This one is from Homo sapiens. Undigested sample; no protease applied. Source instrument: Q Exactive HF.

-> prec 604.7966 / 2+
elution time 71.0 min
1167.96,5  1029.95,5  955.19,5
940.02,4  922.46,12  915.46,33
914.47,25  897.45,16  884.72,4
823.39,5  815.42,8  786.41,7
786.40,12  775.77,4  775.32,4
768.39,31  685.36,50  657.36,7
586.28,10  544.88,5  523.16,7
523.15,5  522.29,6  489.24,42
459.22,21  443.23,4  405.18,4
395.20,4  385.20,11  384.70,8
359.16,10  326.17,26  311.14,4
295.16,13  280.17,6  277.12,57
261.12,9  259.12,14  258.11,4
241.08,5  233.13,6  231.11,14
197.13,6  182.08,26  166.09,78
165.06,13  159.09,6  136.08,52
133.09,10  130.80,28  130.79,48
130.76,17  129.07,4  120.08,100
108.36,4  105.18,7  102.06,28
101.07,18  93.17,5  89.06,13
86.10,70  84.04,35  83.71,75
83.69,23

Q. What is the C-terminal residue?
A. That is phenylalanine (F).

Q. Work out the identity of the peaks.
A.
166.09  y1
261.12  b2
489.24  b4
685.36  b6
786.41  b7
914.47  b8
277.12  y2-18
405.18  y3-18
768.39  b7-18
897.45  b8-17
233.13  a2
657.36  a6
197.13  internal PV
258.11  internal QE
326.17  internal PID
359.16  internal TQE
522.29  internal PIDPV
84.04  immonium E-18
86.10  immonium L/I
101.07  immonium Q
102.06  immonium E
120.08  immonium F
136.08  immonium Y

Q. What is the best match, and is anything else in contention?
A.
- YPIDPVTQEF - 99%

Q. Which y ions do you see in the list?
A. y1.

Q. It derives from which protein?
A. Lymphoid-specific helicase (HELLS, Q9NRZ9), residues 579 to 588.

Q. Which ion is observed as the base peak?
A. m/z 120.08 corresponds to immonium F, i.e. the immonium ion of phenylalanine.

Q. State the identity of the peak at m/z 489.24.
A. The signal at m/z 489.24 is annotated b4: the first 4 residues (YPID), charge 1+.